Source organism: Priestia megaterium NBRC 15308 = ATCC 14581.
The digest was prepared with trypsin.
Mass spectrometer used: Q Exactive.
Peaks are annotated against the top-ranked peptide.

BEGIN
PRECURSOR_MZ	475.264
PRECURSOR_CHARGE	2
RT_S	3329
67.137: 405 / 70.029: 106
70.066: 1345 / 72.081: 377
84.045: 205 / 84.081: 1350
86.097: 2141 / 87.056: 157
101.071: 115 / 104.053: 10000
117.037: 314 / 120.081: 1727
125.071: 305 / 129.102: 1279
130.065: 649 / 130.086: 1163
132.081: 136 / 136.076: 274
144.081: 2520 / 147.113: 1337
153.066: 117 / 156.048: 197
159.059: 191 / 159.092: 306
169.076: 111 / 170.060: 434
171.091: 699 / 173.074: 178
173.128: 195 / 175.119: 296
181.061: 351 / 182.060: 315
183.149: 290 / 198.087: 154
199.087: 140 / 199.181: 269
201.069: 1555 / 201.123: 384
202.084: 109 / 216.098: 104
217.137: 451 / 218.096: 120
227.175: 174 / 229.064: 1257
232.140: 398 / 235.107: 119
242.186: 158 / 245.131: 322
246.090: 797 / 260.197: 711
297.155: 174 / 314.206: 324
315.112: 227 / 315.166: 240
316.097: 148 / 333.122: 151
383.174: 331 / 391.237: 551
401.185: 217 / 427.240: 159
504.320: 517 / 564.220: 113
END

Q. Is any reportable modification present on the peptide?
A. The answer is no.

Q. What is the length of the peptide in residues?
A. The peptide has 8 residues.

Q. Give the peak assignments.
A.
y1 +K 147.113
y2 +L 260.197
y3 +M 391.237
y4 +I 504.320
b2 +MN 246.090
b3 +S 333.122
y1-18 129.102
y1-17 130.086
y2-18 242.186
b2-17 229.064
b3-18 315.112
b3-17 316.097
a2 218.096
internal SI-28 173.128
internal II-28 199.181
internal SI 201.123
internal NS 202.084
internal IM-28 217.137
internal II 227.175
internal IM 245.131
internal NSI-18 297.155
internal SII 314.206
internal NSI 315.166
imm K-17 84.081
imm L/I 86.097
imm N 87.056
imm M 104.053

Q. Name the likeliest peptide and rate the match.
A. MNSIIMLK (very high, 99%)

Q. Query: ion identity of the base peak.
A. The peak at m/z 104.053 belongs to imm M, i.e. the immonium ion of methionine.

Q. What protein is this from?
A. Peptidyl-prolyl cis-trans isomerase (BG04_3660, A0A0B6AW90), residues 1 to 8.